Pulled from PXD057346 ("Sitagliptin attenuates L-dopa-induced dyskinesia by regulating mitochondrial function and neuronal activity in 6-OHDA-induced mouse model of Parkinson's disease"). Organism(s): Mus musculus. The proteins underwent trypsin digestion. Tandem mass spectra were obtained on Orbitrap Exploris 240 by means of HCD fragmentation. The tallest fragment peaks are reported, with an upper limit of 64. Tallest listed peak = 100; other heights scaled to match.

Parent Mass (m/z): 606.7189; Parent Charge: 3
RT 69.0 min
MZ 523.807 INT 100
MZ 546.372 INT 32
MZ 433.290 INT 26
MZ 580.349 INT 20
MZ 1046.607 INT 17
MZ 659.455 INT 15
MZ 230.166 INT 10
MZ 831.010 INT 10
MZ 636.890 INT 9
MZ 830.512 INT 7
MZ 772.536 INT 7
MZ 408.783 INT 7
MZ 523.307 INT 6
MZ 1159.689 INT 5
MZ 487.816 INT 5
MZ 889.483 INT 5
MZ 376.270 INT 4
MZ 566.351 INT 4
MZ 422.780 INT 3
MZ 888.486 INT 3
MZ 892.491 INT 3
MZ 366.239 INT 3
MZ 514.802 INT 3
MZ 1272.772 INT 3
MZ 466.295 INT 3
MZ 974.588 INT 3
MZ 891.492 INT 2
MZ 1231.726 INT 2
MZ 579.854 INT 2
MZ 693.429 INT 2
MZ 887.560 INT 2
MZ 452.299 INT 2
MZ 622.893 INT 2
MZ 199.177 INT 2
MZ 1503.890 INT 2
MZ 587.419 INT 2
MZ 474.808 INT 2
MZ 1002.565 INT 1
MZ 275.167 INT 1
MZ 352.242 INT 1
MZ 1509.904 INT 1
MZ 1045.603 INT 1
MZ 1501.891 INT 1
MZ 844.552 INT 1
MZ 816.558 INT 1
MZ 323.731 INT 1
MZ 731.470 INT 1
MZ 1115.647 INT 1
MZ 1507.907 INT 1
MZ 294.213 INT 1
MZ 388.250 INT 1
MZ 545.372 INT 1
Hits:
- (tmt)-K(tmt)SGLSDIILGK(tmt)	almost certain
Mods: a TMT 6/10/11-plex tag on the N-terminus, a TMT 6/10/11-plex tag on K1 and a TMT 6/10/11-plex tag on K11 | Formula: C74[13C]12H151N16[15N]3O22 | Explained intensity: 78% | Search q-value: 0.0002 | Protein match: Epidermal growth factor receptor substrate 15-like 1 (Eps15l1, Q60902) | Residues: 45-55 | Observed mass: 1817.135 Da | Order not shown by the fragments: S2-G3
Peak identities:
- tag ion, 230.166
- b1^2, 294.213
- b3^2, 366.239
- y1, 376.270
- b4^2, 422.780
- y2, 433.290
- b5^2, 466.295
- b6-18^2, 514.802
- b6^2, 523.807
- y3, 546.372
- b7^2, 580.349
- b1, 587.419
- b8^2, 636.890
- y4, 659.455
- b9^2, 693.429
- b3, 731.470
- y5, 772.536
- a4, 816.558
- b4, 844.552
- y6, 887.560
- y7, 974.588
- b6, 1046.607
- b7, 1159.689
- y10, 1231.726
- b8, 1272.772